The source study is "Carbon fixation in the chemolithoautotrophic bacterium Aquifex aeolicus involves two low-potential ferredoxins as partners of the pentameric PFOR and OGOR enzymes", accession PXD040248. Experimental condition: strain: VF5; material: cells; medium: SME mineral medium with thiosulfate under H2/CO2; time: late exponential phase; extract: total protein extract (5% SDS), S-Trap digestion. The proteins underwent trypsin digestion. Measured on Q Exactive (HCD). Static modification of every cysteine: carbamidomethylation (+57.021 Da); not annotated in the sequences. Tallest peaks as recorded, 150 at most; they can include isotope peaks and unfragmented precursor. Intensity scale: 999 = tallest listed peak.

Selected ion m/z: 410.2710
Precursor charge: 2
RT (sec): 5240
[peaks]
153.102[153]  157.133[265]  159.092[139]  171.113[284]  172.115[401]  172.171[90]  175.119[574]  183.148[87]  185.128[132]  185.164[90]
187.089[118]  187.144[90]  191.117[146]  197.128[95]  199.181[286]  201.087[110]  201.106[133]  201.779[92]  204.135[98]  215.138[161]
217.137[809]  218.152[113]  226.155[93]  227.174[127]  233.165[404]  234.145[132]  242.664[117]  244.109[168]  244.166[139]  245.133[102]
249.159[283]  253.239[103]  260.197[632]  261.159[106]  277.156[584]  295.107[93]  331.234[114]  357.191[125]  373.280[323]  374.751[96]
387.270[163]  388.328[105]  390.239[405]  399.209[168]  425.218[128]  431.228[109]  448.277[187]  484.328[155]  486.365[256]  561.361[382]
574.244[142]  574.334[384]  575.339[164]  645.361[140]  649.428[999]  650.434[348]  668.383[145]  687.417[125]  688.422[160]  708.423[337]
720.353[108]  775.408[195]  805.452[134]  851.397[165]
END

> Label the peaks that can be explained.
260.197 -> y2, 373.280 -> y3, 486.365 -> y4, 649.428 -> y5, 374.751 -> y6^2+, 171.113 -> b2, 153.102 -> b2-18, 390.239 -> int YLI, 650.434 -> y5 13C

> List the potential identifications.
AVYLILK (prob. 99%)

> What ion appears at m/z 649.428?
The ion y5 accounts for m/z 649.428: the last 5 residues (YLILK), charge 1+.